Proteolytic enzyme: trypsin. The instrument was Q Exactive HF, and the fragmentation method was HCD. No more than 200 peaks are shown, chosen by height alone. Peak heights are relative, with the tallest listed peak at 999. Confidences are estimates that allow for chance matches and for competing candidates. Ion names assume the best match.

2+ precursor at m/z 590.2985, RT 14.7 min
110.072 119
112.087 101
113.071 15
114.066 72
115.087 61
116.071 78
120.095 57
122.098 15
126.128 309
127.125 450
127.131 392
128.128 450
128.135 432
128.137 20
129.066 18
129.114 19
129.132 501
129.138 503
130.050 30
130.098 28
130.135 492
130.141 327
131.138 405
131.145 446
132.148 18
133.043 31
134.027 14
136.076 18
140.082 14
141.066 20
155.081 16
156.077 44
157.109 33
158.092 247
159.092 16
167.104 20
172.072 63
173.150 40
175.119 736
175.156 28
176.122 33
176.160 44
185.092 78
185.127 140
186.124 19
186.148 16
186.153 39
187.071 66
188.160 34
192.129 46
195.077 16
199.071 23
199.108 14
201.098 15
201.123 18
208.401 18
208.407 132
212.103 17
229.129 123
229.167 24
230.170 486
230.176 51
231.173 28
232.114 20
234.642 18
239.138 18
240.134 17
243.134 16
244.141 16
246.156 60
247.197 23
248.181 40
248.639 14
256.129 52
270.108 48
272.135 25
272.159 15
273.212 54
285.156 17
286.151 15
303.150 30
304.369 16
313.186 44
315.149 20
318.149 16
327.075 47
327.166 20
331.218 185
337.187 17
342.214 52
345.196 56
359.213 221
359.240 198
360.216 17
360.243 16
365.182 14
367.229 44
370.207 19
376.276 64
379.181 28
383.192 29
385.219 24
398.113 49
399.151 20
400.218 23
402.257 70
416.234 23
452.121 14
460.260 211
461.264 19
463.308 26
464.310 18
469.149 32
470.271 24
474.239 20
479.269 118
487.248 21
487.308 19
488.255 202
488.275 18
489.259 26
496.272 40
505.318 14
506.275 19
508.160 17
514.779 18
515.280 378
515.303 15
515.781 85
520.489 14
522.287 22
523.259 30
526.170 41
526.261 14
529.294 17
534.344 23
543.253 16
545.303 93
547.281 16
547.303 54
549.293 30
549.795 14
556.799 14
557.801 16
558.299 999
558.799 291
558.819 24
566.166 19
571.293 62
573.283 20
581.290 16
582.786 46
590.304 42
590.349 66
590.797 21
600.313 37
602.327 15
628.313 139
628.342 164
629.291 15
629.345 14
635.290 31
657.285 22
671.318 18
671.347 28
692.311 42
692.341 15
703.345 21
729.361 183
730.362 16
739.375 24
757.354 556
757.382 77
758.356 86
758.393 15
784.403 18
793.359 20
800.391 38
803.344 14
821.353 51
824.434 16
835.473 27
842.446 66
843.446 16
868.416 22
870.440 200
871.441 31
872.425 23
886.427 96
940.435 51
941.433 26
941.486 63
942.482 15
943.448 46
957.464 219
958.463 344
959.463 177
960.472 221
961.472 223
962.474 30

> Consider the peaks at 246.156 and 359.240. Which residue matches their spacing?
A residue mass of 113.084, that of leucine or isoleucine (L/I), matches the observed gap of 113.084.

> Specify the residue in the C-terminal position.
Arginine (R)

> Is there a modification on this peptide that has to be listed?
Yes. On the peptide: a TMT 6/10/11-plex tag on the N-terminus and oxidation on M3.

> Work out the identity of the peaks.
112.087 imm. R-NH3, 126.128 reporter ion, 127.125 reporter ion, 127.131 reporter ion, 128.128 reporter ion, 128.135 reporter ion, 128.137 reporter ion, 129.114 imm. R, 129.132 reporter ion, 129.138 reporter ion, 130.135 reporter ion, 130.141 reporter ion, 131.138 reporter ion, 131.145 reporter ion, 132.148 reporter ion iso1, 157.109 y1-H2O, 158.092 y1-NH3, 175.119 y1, 176.122 y1 iso1, 229.129 y2-NH3, 230.170 intact tag, 231.173 intact tag iso1, 246.156 y2, 331.218 a1, 342.214 y3-NH3, 359.213 b1, 359.240 y3, 360.216 b1 iso1, 360.243 y3 iso1, 460.260 a2, 461.264 a2 iso1, 470.271 y4-H2O, 488.255 b2, 489.259 b2 iso1, 545.303 y5, 558.299 p-CH4SO++, 558.799 p-CH4SO++ iso1, 571.293 b3-CH4SO, 581.290 p-H2O++, 628.313 b4-CH4SO, 628.342 y6-CH4SO, 629.345 y6-CH4SO iso1, 635.290 b3, 692.311 b4, 692.341 y6, 757.354 b5-CH4SO, 757.382 y7-CH4SO, 758.356 b5-CH4SO iso1, 793.359 a5, 803.344 b5-H2O, 821.353 b5, 870.440 b6-CH4SO, 871.441 b6-CH4SO iso1

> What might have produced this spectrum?
(+229.16)-EEM(+15.99)GELAR
Reliability: almost certain

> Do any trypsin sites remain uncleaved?
There are none.

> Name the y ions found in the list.
y1, y2, y3, y5 and y6.

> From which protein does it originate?
Unconventional myosin-XVIIIa (MYO18A, Q92614), residues 1885 to 1892.

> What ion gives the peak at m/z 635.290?
You are looking at b3 at m/z 635.290, which corresponds to the first 3 residues (EEM), charge 1+.